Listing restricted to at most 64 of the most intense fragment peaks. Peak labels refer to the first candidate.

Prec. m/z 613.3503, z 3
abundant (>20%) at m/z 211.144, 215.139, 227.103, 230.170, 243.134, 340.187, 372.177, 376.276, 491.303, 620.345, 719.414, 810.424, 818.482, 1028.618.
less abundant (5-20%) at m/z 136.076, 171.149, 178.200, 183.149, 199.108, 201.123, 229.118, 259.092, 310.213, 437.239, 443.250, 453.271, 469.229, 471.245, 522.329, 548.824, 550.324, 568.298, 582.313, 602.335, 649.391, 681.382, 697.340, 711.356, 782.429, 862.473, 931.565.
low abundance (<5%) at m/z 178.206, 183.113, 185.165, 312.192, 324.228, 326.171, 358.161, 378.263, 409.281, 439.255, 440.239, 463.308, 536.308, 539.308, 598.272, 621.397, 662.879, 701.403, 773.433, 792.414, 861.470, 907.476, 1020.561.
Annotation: 376.276 y1 +K[+229.1629], 491.303 y2 +D, 620.345 y3 +E, 719.414 y4 +V, 818.482 y5 +V, 931.565 y6 +L, 1028.618 y7 +P, 243.134 b2 +IE, 372.177 b3 +E, 471.245 b4 +V, 568.298 b5 +P, 697.340 b6 +E, 810.424 b7 +L, 907.476 b8 +P, 1020.561 b9 +L, 602.335 y3-H2O, 701.403 y4-H2O, 792.414 b7-H2O, 215.139 a2, 443.250 a4, 782.429 a7, 183.149 internal-LP-CO, 199.108 internal-PE-CO, 201.123 internal-EV-CO, 211.144 internal-LP, 227.103 internal-PE, 229.118 internal-EV, 259.092 internal-EE, 310.213 internal-PLV, 324.228 internal-LPL, 326.171 internal-EVP, 340.187 internal-PEL, 358.161 internal-EEV, 409.281 internal-PLVV, 437.239 internal-PELP, 439.255 internal-VPEL, 453.271 internal-ELPL, 550.324 internal-PELPL, 649.391 internal-PELPLV, 230.170 intact tag
Peptide matches:
- IEEVPELPLVVEDK[+229.1629]: firm
Molecular formula: C81[13C]4H141N16[15N]O27
Mass error: +0.2 ppm
Precursor neutral mass: 1837.029 Da

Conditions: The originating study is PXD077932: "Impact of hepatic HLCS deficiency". The sample analysed here came from Mus musculus. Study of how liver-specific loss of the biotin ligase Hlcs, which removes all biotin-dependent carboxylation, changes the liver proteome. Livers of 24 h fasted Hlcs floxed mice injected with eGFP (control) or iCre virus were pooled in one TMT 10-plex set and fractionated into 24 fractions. Sample conditions: run type: fraction series; material: liver; genotype: Hlcs floxed; time: 24 h fasted; tmt mix: eGFP-injected control and iCre-injected Hlcs liver knockout; fraction: 21. Digestion: trypsin. Spectra were acquired by HCD fragmentation; the instrument was Orbitrap Fusion Lumos.